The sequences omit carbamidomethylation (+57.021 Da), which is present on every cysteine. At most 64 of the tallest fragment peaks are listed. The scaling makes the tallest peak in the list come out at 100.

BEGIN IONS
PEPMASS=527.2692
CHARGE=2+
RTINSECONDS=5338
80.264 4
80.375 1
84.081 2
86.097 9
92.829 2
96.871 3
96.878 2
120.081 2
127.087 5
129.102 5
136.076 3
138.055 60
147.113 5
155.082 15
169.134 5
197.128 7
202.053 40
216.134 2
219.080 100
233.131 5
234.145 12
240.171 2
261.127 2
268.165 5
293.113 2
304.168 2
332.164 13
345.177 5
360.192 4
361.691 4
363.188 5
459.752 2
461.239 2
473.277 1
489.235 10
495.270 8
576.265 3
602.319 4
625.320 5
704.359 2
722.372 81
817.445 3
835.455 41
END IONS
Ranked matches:
1) AM(+15.99)LPVYESK (confident)
Precursor error: +2.5 ppm; Cleavages seen: 6 of 8; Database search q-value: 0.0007; Order not shown by the fragments: A1-M2, V5-Y6
Annotated peaks: 147.113: y_1, 234.145: y_2, 363.188: y_3, 625.320: y_5, 722.372: y_6, 361.691: y_6(2+), 835.455: y_7, 219.080: b_2, 332.164: b_3, 129.102: y_1-18, 216.134: y_2-18, 345.177: y_3-18, 704.359: y_6-18, 817.445: y_7-18, 155.082: b_2-64, 268.165: b_3-64, 304.168: a_3, 495.270: precursor-64(2+), 169.134: internal PV-28, 197.128: internal PV, 233.131: internal M(+15.99)L-28, 261.127: internal M(+15.99)L, 293.113: internal YE, 360.192: internal PVY, 473.277: internal LPVY, 489.235: internal PVYE, 576.265: internal PVYES, 84.081: K-17 immonium, 86.097: L/I immonium, 136.076: Y immonium

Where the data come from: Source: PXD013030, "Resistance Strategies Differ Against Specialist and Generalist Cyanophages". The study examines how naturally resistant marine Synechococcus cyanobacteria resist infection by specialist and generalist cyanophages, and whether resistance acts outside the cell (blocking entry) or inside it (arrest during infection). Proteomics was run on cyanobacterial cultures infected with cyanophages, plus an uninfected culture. Digest: trypsin. The spectra come from Q Exactive, and fragmentation was by HCD.